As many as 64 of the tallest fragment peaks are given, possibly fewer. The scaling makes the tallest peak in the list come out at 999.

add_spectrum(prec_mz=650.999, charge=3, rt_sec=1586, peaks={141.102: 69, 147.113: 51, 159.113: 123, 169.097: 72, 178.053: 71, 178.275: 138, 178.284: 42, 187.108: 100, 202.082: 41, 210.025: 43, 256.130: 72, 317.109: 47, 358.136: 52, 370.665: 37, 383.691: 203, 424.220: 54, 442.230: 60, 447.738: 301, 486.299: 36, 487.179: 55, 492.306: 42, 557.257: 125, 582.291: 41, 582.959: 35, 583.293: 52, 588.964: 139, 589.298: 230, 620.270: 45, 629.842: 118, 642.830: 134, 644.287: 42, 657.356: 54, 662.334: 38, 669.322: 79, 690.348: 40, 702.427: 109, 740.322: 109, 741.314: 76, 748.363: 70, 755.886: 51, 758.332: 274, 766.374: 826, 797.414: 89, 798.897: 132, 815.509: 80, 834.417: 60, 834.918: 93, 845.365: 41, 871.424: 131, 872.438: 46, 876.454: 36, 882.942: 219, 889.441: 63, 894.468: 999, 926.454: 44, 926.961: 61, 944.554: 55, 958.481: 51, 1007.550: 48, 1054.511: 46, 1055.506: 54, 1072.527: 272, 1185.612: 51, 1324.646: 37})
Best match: VSPASSVDSNIPSSQGYKK
Probability correct: 99%
PTMs: none
Elemental formula: C83H135N23O31
Source protein: AF4/FMR2 family member 4 (AFF4, Q9UHB7)
Organism: Homo sapiens
Observed mass: 1949.975 Da
Ion assignments:
147.113 → y1
797.414 → y7
894.468 → y8
447.738 → y8^2
1007.550 → y9
662.334 → y12^2
798.897 → y15^2
834.417 → y16^2
882.942 → y17^2
588.964 → y17^3
926.454 → y18^2
187.108 → b2
442.230 → b5
876.454 → y8-H2O
169.097 → b2-H2O
424.220 → b5-H2O
159.113 → a2
256.130 → internal-SPA
317.109 → internal-DSN
557.257 → internal-PASSVD
620.270 → internal-PSSQGY
589.298 → y17^3 M+1
834.918 → y16^2 M+1
926.961 → y18^2 M+1

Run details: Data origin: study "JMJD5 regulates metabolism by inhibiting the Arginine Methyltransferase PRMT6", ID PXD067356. Organisms in this study: Homo sapiens and Mus musculus. Proteins were digested with trypsin. Fragment spectra were generated by HCD and measured on Orbitrap Fusion Lumos.